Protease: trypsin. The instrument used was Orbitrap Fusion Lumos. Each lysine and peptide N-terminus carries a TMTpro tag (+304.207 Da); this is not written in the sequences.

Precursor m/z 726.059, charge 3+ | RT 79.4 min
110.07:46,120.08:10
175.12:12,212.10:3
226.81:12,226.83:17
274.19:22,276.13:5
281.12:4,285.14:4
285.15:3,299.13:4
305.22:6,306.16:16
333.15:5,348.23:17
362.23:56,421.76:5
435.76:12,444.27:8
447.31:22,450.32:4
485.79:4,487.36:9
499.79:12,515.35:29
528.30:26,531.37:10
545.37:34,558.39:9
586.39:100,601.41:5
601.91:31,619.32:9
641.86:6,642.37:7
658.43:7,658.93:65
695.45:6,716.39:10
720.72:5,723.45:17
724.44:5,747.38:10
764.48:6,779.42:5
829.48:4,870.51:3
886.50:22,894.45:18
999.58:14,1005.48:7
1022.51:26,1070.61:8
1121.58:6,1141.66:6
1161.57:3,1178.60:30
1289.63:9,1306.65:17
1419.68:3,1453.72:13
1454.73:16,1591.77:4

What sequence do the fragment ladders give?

For precursor m/z 726.059 and charge 3+: neutral mass 2175.155 Da.

Starting from water plus a proton (19.018), the y series reads from the C-terminus:
y1 175.12: +156.10 = R
y2 306.16: +131.04 = M
y ion 619.32: +313.16 = unidentified residues
y ion 747.38: +128.06 = Q
y ion 894.45: +147.07 = F
y ion 1022.51: +128.06 = Q
y ion 1121.58: +99.07 = V
y ion 1178.60: +57.02 = G
y ion 1306.65: +128.05 = Q
y ion 1453.72: +147.07 = F
From the last y ion up to MH+: 722.44 = unidentified residues

The b ladder begins at 1.007 (a proton) and is read from the N-terminus:
b2 515.35: +514.34 = a gap that may be L/I + P, after taking off the terminal +304.21 (this step gives no order)
b3 586.39: +71.04 = A
b4 723.45: +137.06 = H
b5 870.51: +147.06 = F

Putting the steps together: (514.34 Da)AHFQGVQFQ(313.16 Da)MR. This is not a full sequence.

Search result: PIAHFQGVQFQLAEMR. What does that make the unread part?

The gap of 514.34 is [+304.2071]-PI, calculated 514.344.
The gap of 313.16 is LAE, calculated 313.164.
Total: 2175.158 Da calculated, 2175.155 Da from the precursor.

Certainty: 99%
Assignments: 586.39 -> b3, 362.23 -> b4^2+, 110.07 -> imm(H), 1178.60 -> y10, 515.35 -> b2, 1022.51 -> y8, 528.30 -> b7^2+, 894.45 -> y7, 723.45 -> b4, 1306.65 -> y11, 306.16 -> y2, 1454.73 -> y12 isotope, 1453.72 -> y12, 435.76 -> b5^2+, 499.79 -> b6^2+, 175.12 -> y1, 120.08 -> imm(F), 747.38 -> y6, 1289.63 -> y11-NH3, 558.39 -> a3, 487.36 -> a2, 619.32 -> y5, 642.37 -> b9^2+ isotope, 1005.48 -> y8-NH3, 1121.58 -> y9, 641.86 -> b9^2+, 305.22 -> intact tag, 695.45 -> a4, 333.15 -> FQG internal, 779.42 -> b11^2+, 276.13 -> FQ internal, 285.14 -> HF internal, 285.15 -> QGV internal, 870.51 -> b5, 1161.57 -> y10-NH3